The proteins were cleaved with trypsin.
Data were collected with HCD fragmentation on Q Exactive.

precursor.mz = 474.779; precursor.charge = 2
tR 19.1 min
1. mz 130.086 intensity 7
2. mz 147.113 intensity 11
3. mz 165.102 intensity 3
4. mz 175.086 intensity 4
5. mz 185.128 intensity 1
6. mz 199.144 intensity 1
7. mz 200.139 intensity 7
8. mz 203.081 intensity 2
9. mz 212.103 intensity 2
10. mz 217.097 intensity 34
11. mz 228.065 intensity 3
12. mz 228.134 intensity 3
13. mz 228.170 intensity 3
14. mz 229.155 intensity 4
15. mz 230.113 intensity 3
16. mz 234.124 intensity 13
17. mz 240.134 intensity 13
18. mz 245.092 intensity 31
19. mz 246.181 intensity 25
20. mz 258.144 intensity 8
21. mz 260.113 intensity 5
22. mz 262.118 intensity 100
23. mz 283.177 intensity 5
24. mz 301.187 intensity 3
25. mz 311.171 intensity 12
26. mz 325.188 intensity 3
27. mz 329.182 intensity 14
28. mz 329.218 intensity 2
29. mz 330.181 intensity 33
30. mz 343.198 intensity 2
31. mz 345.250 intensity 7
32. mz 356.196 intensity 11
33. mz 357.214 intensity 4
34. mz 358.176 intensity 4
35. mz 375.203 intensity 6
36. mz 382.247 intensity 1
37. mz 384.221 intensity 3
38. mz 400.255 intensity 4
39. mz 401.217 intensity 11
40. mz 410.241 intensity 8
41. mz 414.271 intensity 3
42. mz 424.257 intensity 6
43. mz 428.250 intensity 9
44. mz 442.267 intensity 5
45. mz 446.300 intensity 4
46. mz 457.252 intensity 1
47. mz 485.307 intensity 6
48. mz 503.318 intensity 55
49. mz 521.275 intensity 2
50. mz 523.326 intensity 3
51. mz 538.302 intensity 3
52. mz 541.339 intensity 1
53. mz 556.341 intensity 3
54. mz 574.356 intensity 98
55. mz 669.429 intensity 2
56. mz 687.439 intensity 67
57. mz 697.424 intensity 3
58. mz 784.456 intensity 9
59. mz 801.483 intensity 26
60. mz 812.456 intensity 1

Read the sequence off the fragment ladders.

The neutral mass calculated from the precursor m/z 474.779 and charge 2+ is 947.543 Da.

y series, reading in from the C-terminus, initial value water plus a proton (19.018):
y1 147.113: +128.095 = K
y2 246.181: +99.068 = V
y3 345.250: +99.069 = V
y4 446.300: +101.050 = T
y5 503.318: +57.018 = G
y6 574.356: +71.038 = A
y7 687.439: +113.083 = L/I
y8 801.483: +114.044 = N
Spacing between the final y ion and MH+: 147.07 = F

b-ion ladder, read starting at the N-terminus, from a single proton (1.007):
b2 262.118: +261.111 = a gap that may be F + N (this step gives no order)
b3 375.203: +113.085 = L/I

Spectrum assigned to FNIAGTVVK (calc. 947.544 Da). These steps cannot tell L from I.

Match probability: 0.99
Annotated peaks: b2 at 262.12 | y6 at 574.36 | y7 at 687.44 | y5 at 503.32 | b2-NH3 at 245.09 | y8 at 801.48 | y2 at 246.18 | int. AGTV at 329.18 | int. GTV-H2O at 240.13 | a2 at 234.12 | y1 at 147.11 | y8-NH3 at 784.46 | int. GTV at 258.14 | y3 at 345.25 | int. NI-CO at 200.14 | y1-NH3 at 130.09 | b3 at 375.20 | y5-H2O at 485.31 | int. GTVV at 357.21 | y4 at 446.30 | y2-NH3 at 229.16 | b3-NH3 at 358.18 | int. AGT at 230.11 | y2-H2O at 228.17 | y6-H2O at 556.34 | int. NI at 228.13 | int. IAGT at 343.20 | y7-H2O at 669.43 | int. AGT-H2O at 212.10 | int. IA at 185.13 | int. VV at 199.14